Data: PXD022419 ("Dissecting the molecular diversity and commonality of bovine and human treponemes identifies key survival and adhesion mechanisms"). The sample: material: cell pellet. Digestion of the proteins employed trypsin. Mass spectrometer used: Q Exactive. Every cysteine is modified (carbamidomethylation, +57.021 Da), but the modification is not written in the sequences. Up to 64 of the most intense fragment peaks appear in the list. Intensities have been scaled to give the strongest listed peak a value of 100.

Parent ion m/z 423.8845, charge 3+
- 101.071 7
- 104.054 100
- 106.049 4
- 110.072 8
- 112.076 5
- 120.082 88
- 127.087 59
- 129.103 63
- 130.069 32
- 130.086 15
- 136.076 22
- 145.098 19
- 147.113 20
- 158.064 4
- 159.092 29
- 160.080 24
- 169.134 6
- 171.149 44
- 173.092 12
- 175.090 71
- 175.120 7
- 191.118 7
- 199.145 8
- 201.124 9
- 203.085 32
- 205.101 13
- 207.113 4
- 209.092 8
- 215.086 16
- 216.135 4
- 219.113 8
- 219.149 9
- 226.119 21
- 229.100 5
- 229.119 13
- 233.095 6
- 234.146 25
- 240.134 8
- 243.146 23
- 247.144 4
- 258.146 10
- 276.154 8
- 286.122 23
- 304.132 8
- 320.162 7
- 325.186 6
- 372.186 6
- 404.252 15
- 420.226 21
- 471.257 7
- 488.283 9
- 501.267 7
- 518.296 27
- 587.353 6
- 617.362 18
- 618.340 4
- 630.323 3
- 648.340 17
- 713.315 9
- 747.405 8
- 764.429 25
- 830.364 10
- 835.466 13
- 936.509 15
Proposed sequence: MAMTAFVNKEK
Reliability: 99%
Modifications: none; Formula: C55H92N14O16S2; Theoretical neutral mass: 1268.6257 Da; Bonds covered: 9 of 10; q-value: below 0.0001; Protein: 3-hydroxybutyryl-CoA dehydratase (crt, A0A0B7GTK2); Protein positions: 242-252; Order taken from the database: M1-A2
Annotated peaks: 147.11 y1, 276.15 y2, 404.25 y3, 518.30 y4, 617.36 y5, 764.43 y6, 835.47 y7, 936.51 y8, 203.09 b2, 129.10 y1-H2O, 130.09 y1-NH3, 258.15 y2-H2O, 130.07 y2-NH3(2+), 501.27 y4-NH3, 747.41 y6-NH3, 175.09 a2, 145.10 int TA-CO, 173.09 int TA, 191.12 int AF-CO, 205.10 int MT-CO, 215.09 int MT-H2O, 219.11 int AF, 219.15 int FV-CO, 233.10 int MT, 243.15 int NK, 247.14 int FV, 286.12 int AMT-H2O, 304.13 int AMT, 320.16 int TAF, 372.19 int NKE, 471.26 int VNKE, 104.05 immonium M, 120.08 immonium F